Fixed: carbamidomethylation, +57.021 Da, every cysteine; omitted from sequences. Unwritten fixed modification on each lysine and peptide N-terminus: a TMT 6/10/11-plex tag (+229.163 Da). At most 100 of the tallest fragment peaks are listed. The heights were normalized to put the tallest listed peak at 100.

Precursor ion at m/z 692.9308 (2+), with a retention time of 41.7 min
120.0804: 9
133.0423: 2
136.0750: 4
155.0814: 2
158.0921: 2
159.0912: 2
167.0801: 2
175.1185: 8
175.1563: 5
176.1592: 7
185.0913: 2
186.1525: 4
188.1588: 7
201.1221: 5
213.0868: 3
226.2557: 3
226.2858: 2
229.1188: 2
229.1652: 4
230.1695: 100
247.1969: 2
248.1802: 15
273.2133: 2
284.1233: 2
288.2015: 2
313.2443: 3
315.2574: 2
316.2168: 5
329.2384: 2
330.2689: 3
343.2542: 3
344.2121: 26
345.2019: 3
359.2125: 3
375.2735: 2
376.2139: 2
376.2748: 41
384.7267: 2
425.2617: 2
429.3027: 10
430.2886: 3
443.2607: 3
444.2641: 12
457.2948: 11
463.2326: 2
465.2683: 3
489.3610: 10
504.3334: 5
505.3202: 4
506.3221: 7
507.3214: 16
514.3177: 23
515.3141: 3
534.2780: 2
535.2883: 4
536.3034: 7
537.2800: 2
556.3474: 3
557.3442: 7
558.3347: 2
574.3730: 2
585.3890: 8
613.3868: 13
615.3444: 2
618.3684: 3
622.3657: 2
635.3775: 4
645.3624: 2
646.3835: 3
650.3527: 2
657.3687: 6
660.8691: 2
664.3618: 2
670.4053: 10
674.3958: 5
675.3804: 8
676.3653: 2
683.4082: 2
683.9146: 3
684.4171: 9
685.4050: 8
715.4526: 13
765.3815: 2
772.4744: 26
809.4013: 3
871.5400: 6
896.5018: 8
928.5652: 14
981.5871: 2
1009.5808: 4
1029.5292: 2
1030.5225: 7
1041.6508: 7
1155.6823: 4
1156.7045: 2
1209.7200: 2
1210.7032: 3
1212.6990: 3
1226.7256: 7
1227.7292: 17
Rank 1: NLGVGPELK
Posterior probability: 0.99
Alternative assignments: nothing close
Precursor error: -1.5 ppm
Backbone bonds with an ion: 7 of 8
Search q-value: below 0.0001
Protein: TATA box-binding protein-associated factor RNA polymerase I subunit B (TAF1B, Q53T94)
Protein positions: 93-101
Protein's organism: Homo sapiens
Neutral mass: 1383.847 Da
Peaks accounted for:
230.1695 → whole tag
284.1233 → internal GPE
316.2168 → a1
344.2121 → b1
376.2748 → y1
429.3027 → a2
457.2948 → b2
489.3610 → y2
514.3177 → b3
585.3890 → a4
613.3868 → b4
670.4053 → b5
684.4171 → precursor-NH3++
715.4526 → y4
772.4744 → y5
871.5400 → y6
896.5018 → b7
928.5652 → y7
981.5871 → a8
1009.5808 → b8
1041.6508 → y8

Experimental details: Sample organism: Homo sapiens. Proteins were cut into peptides with trypsin. Spectra were acquired by HCD fragmentation; the instrument was Orbitrap Fusion.